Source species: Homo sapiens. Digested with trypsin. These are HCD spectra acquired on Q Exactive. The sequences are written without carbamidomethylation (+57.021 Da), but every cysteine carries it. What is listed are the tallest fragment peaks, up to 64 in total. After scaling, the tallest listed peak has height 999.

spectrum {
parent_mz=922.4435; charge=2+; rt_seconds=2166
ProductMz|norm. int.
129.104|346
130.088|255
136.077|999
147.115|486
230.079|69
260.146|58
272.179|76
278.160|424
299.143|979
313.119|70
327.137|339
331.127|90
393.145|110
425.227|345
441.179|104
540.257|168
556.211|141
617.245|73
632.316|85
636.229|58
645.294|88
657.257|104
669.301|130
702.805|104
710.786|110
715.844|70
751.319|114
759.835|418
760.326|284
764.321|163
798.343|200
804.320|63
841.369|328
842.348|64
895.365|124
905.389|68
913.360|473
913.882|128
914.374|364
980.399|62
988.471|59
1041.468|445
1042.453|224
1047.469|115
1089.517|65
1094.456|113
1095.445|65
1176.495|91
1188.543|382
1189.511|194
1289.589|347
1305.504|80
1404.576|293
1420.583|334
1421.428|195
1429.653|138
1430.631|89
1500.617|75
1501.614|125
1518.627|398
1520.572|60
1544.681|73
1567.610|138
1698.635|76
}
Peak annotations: y9 at 988.47, y10 +T at 1089.52, y13 +PNE at 1429.65, y14 +D at 1544.68
Top candidate: WLDPNETNEIANANSR
Posterior probability: 0.75
Could also be: nothing close